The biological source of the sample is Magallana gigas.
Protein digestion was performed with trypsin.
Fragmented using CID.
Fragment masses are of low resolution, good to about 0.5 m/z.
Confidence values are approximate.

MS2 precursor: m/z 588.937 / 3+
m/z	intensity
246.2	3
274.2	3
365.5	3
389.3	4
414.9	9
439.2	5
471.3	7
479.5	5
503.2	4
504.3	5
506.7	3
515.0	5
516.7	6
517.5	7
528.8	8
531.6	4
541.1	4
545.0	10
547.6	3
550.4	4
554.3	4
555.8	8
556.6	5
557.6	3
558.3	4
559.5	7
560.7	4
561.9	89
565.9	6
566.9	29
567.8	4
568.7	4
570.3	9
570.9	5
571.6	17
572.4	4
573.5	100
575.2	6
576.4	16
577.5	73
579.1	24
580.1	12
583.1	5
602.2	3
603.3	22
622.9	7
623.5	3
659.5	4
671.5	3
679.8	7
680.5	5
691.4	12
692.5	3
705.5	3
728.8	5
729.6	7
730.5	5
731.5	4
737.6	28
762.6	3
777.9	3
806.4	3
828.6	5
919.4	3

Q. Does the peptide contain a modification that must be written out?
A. Yes (oxidation on M7).

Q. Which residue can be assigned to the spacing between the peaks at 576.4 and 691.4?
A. That is a gap of 115.0, so it matches aspartate (D) (residue mass 115.0).

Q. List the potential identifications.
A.
1. QYDNVGM[+15.9949]LHDTNSVR	confident, 99%

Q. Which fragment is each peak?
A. 274.2 y2 +VR, 576.4 y5 +TNS, 691.4 y6 +D, 414.9 y7^2 +H, 545.0 y9^2 +M[+15.9949]L, 573.5 y10^2 +G, 679.8 y12^2 +NV, 558.3 y5-H2O, 503.2 b4-H2O, 603.3 b5-NH3, 737.6 y13^2 or b13-H2O^2, 692.5 y6 isotope

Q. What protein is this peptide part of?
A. Metabotropic glutamate receptor 3 (CGI_10001665, K1RWX7), residues 2816 to 2830 (shared; other genes: 3).

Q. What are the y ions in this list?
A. y2, y5, y6, y7, y9, y10 and y12.